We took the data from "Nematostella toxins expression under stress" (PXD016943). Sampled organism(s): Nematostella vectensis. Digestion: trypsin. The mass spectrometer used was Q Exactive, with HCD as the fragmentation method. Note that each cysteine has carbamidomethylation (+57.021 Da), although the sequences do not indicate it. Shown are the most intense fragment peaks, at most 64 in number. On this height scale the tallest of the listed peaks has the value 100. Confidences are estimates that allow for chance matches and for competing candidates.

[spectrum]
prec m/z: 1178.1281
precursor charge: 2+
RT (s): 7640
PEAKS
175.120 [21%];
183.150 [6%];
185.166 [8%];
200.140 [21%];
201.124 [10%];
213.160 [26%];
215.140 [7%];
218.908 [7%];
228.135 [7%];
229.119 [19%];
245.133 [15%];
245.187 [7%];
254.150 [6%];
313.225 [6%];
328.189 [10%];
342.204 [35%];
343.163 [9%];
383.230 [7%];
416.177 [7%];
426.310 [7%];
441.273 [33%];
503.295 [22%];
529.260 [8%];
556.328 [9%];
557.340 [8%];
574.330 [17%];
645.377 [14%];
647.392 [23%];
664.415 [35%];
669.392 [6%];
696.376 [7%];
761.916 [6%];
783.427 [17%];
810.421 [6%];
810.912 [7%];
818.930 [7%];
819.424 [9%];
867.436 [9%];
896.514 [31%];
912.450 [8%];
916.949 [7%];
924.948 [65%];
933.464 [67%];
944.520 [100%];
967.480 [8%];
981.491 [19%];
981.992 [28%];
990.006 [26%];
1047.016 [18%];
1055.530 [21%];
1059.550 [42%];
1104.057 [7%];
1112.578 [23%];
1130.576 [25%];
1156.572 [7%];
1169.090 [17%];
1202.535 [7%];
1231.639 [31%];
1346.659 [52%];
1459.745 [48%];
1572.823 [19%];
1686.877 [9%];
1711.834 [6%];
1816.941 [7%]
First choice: IVEVVENLIDTADPTTAASLQR [very strong, 99%]
Chemical formula: C101H171N27O37
Error: +3.7 ppm
Protein match: Microtubule-actin cross-linking factor 1 (NEMVEDRAFT_v1g189121, A7SF35)
Position in protein: 559-580
Species: Nematostella vectensis
Termini: one end was not made by the enzyme
Order not shown by the fragments: I1-V2, V5-E6, P14-T16, S19-Q21
Peak labels: 175.120 -> y1, 503.295 -> y4, 574.330 -> y5, 645.377 -> y6, 944.520 -> y9, 1059.550 -> y10, 1130.576 -> y11, 1231.639 -> y12, 1346.659 -> y13, 1459.745 -> y14, 1572.823 -> y15, 1686.877 -> y16, 213.160 -> b2, 342.204 -> b3, 441.273 -> b4, 669.392 -> b6, 783.427 -> b7, 896.514 -> b8, 556.328 -> y5-H2O, 1112.578 -> y11-H2O, 185.166 -> a2, 200.140 -> int(NL-CO), 201.124 -> int(SL), 228.135 -> int(NL), 229.119 -> int(VE), 328.189 -> int(VEV), 343.163 -> int(VEN), 529.260 -> int(PTTAAS)